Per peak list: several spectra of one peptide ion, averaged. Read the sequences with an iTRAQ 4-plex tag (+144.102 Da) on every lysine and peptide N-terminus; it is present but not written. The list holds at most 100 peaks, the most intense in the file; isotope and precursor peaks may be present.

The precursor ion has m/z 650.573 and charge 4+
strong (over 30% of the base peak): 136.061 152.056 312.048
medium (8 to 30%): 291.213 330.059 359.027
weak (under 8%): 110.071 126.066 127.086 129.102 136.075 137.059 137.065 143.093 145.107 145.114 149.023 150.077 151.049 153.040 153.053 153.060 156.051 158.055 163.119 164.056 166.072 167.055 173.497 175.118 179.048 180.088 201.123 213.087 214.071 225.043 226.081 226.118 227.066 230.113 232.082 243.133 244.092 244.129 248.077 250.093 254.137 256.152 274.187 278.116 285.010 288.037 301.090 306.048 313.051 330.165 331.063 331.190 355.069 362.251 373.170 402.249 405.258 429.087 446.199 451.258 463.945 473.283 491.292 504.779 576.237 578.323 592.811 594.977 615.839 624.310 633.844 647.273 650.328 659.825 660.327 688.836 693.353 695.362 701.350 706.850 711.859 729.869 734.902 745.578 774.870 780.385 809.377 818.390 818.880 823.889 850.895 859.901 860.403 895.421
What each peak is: 291.213 [y1]; 362.251 [y2]; 491.292 [y3]; 578.323 [y4]; 693.353 [y5]; 446.199 [b3]; 647.273 [b5]; 624.310 [b9++]; 659.825 [b10++]; 774.870 [b12++]; 818.390 [b13++]; 274.187 [y1-NH3]; 473.283 [y3-H2O]; 701.350 [b11-H2O++]; 809.377 [b13-H2O++]; 859.901 [b14-H2O++]; 895.421 [b15-H2O++]; 145.107 [cleaved tag]; 660.327 [b10++ isotope]; 818.880 [b13++ isotope]; 860.403 [b14-H2O++ isotope]
Likeliest peptide: ADDSNVDNKATESTAVDSEAK
ID confidence: 0.90
Alternatives: none found
Mods: only the fixed ones
Monoisotopic mass: 2598.2622 Da
Explained intensity: 12%
Bond coverage: 11 of 20

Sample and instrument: Species of origin: Plasmodium falciparum. Acquired with HCD fragmentation.